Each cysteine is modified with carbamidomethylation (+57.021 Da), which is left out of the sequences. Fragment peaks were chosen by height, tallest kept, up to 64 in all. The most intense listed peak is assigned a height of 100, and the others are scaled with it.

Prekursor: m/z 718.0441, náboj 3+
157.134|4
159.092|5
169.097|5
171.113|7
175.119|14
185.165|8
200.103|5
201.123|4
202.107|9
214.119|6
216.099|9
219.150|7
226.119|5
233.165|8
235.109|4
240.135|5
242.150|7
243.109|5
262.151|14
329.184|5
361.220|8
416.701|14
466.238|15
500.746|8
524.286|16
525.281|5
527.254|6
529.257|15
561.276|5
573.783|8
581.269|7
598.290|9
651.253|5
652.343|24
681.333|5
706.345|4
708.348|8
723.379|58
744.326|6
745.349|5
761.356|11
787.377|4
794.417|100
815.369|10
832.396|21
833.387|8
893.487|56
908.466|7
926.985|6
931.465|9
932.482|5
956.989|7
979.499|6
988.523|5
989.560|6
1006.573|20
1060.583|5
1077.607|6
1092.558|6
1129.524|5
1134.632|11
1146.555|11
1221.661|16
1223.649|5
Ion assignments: 171.113 [AV internal] | 175.119 [y1+] | 200.103 [AQ internal] | 214.119 [b2+] | 216.099 [SGA internal] | 235.109 [AY internal] | 242.150 [GAL internal] | 243.109 [NQ internal] | 262.151 [y2+] | 329.184 [SGAL internal] | 361.220 [y3+] | 524.286 [y4+] | 527.254 [b5+] | 581.269 [b6-NH3+] | 598.290 [b6+] | 652.343 [y5+] | 723.379 [y6+] | 744.326 [b7-NH3+] | 761.356 [b7+] | 794.417 [y7+] | 815.369 [b8-NH3+] | 832.396 [b8+] | 893.487 [y8+] | 931.465 [b9+] | 1006.573 [y9+] | 1060.583 [y10-NH3+] | 1077.607 [y10+] | 1129.524 [b12-NH3+] | 1134.632 [y11+] | 1146.555 [b12+] | 1221.661 [y12+]
Sequence: VNQNAAYAVSGALVAAQYVSR
Certainty: 0.99
Modifications: none | Molecular formula: C94H150N28O30 | Precursor error: +1.5 ppm | Matched intensity: 69% | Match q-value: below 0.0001 | From protein: Uncharacterized protein (Esi_0209_0036, D7FQW4) | Protein positions: 129-149 | Species: Ectocarpus siliculosus | Observed mass: 2151.110 Da | Order taken from the database: V1-N2, Q3-A5

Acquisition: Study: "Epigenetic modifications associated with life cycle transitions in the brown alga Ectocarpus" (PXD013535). The sample is from Ectocarpus siliculosus. The study surveys histone post-translational modifications in the brown alga Ectocarpus by mass spectrometry of gel-purified histones. It combines this census with ChIP-seq and RNA-seq of sporophyte and gametophyte generations to relate histone marks to generation-biased gene expression. The deposited runs are identification runs. The digesting enzyme was trypsin. MS/MS on Q Exactive HF-X, fragmentation by HCD.